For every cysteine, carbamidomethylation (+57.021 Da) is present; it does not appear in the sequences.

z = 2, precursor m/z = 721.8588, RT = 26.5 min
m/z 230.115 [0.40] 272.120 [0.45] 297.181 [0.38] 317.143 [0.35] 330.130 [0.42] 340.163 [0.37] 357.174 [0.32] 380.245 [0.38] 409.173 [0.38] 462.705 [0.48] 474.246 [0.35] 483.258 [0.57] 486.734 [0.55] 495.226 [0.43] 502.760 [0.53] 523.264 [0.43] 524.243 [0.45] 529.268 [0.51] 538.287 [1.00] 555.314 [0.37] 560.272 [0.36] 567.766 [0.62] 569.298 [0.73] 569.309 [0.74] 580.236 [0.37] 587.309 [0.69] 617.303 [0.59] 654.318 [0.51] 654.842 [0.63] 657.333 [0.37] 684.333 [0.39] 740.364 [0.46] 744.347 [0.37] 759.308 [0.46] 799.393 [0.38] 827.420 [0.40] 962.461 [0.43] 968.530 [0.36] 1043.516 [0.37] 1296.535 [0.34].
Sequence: AEEAGVDLVEISPN
Confidence: 0.35
Not ruled out: other (0.65)
Peak assignments: y2 = 230.115 | y3 = 317.143 | b3 = 330.130

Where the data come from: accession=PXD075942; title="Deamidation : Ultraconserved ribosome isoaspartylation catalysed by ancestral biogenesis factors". The sample derives from Escherichia coli. The protease used was trypsin. Measured on timsTOF Pro 2.